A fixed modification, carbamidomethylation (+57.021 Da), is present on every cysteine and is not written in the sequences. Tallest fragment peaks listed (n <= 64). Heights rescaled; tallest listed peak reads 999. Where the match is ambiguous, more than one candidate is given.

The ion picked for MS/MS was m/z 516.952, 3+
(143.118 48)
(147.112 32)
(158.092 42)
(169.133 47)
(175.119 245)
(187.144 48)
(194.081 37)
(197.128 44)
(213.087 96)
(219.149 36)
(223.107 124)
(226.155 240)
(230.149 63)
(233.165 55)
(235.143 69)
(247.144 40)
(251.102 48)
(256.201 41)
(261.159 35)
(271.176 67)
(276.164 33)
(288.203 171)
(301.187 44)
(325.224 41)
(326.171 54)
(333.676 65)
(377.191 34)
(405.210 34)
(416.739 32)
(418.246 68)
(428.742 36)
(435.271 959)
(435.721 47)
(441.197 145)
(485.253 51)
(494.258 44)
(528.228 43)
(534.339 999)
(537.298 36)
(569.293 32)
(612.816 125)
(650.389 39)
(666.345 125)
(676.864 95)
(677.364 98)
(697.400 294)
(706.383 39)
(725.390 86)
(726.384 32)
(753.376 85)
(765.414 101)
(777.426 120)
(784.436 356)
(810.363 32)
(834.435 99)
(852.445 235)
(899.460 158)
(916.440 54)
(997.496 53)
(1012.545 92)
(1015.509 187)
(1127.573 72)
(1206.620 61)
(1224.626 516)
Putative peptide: VPKPDLDSYVFLR (99%)
PTMs: none
Chemical formula: C73H113N17O20
Bonds covered: 12 of 12
Protein match: DNA replication complex GINS protein SLD5 (GINS4, Q9BRT9)
Organism: Homo sapiens
Measured neutral mass: 1547.834 Da
Assigned peaks:
158.092: y1-NH3+
169.133: a2+
175.119: y1+
197.128: b2+
213.087: internal PD
219.149: internal VF-CO
223.107: internal SY-CO
226.155: internal PK
233.165: internal FL-CO
247.144: internal VF
251.102: internal SY
261.159: internal FL
271.176: y2-NH3+
288.203: y2+
325.224: b3+
326.171: internal PDL
418.246: y3-NH3+
435.271: y3+
441.197: internal PDLD
528.228: internal PDLDS
534.339: y4+
537.298: b5+
612.816: y10++
650.389: b6+
666.345: internal PKPDLD
676.864: y11++
677.364: y11++ iso1
697.400: y5+
725.390: y12++
765.414: b7+
784.436: y6+
834.435: b8-H2O+
852.445: b8+
899.460: y7+
997.496: b9-H2O+
1012.545: y8+
1015.509: b9+
1127.573: y9+
1206.620: y10-H2O+
1224.626: y10+

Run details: The sample was prepared from Homo sapiens. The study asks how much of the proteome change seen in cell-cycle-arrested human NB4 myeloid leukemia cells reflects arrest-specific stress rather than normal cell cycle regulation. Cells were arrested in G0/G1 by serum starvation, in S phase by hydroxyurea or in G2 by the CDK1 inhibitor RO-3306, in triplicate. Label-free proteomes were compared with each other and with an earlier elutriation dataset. Experimental condition: strain: NB4; material: cells; medium: RPMI-1640; method: label-free nanoLC-MS/MS, Q Exactive, Top10 HCD. Frag. method: HCD.